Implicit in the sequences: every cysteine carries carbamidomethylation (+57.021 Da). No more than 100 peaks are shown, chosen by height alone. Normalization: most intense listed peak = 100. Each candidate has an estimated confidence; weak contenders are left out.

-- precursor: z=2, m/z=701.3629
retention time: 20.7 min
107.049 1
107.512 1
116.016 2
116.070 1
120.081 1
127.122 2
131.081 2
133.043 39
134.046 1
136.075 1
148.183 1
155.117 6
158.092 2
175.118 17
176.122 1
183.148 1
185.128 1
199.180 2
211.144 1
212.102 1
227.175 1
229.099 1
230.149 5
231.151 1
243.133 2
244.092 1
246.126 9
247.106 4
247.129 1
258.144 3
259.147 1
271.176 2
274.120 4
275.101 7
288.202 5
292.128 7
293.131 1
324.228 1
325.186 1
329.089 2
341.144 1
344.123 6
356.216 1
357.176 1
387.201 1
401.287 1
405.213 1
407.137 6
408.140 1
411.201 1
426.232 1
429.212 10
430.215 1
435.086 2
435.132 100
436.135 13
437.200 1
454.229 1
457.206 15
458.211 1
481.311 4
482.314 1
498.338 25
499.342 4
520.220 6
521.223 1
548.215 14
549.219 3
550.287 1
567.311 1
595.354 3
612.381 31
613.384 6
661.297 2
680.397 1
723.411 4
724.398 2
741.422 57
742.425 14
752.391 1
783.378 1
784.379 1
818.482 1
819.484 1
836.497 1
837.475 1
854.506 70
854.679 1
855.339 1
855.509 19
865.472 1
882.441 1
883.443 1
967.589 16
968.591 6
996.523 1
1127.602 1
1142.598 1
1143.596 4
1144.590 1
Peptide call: (-17.03)-QYCIIENPIIR
P(correct): 99%
PTMs: cyclisation to pyroglutamate on the N-terminus | Elemental formula: C63H100N16O18S | Monoisotopic mass: 1400.7122 Da | Precursor error: -0.7 ppm | Matched intensity: 85% | Backbone bonds with an ion: 9 of 10 | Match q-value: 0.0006 | Protein match: Major vault protein beta (mvpB, P54659) | Protein's organism: Dictyostelium discoideum | Precursor neutral mass: 1400.711 Da | Residues the ladder does not order: Q1-Y2
Fragment assignments:
133.043  immonium C(cam)
134.046  immonium C(cam) iso1
136.075  immonium Y
158.092  y(1)-NH3
175.118  y(1)
176.122  y(1) iso1
183.148  int PI-CO
199.180  int II-CO
211.144  int PI
212.102  int NP
227.175  int II
243.133  int IE
244.092  int EN
246.126  int CI-CO
247.106  a(2)
247.129  int CI-CO iso1
271.176  y(2)-NH3
274.120  int CI
275.101  b(2)
288.202  y(2)
324.228  int PII
325.186  int NPI
341.144  int ENP
356.216  int IIE
357.176  int IEN
401.287  y(3)
407.137  a(3)
408.140  a(3) iso1
435.132  b(3)
436.135  b(3) iso1
454.229  int IENP
481.311  y(4)-NH3
482.314  y(4)-NH3 iso1
498.338  y(4)
499.342  y(4) iso1
520.220  a(4)
521.223  a(4) iso1
548.215  b(4)
549.219  b(4) iso1
595.354  y(5)-NH3
612.381  y(5)
613.384  y(5) iso1
661.297  b(5)
723.411  y(6)-H2O
724.398  y(6)-NH3
741.422  y(6)
742.425  y(6) iso1
836.497  y(7)-H2O
837.475  y(7)-NH3
854.506  y(7)
855.509  y(7) iso1
967.589  y(8)
968.591  y(8) iso1

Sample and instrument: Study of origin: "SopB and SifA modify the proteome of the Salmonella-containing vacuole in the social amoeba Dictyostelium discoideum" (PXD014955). The study covers Dictyostelium discoideum and Salmonella enterica subsp. enterica serovar Typhimurium str. 14028S. Sample details: fraction: gel slice 2. The protease used was trypsin. How were the spectra acquired? On Q Exactive, using HCD.